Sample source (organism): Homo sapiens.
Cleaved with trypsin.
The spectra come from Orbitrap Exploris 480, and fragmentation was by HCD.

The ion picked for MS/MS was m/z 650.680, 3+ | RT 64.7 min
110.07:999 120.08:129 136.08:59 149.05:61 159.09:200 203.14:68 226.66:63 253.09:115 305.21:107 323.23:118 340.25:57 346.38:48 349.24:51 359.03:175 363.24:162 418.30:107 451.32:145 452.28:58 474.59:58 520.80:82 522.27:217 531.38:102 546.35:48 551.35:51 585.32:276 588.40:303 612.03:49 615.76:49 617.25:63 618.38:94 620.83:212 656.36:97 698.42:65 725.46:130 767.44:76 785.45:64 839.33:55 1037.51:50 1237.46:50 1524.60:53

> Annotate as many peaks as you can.
y2 (203.14) | b1 (418.30) | b2 (531.38) | b3 (588.40) | b4 (725.46) | b4²⁺ (363.24) | b6²⁺ (520.80) | b7²⁺ (585.32) | b8²⁺ (620.83) | b9²⁺ (656.36) | internal-HD (253.09) | imm. H (110.07) | imm. W (159.09) | tag ion (305.21)

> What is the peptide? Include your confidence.
(+304.21)-LLGHWEEAAHDLALA
Match confidence: 0.99

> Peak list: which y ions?
y2.

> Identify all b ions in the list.
b1, b2, b3, b4, b6, b7, b8 and b9.

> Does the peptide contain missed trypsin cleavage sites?
No missed sites.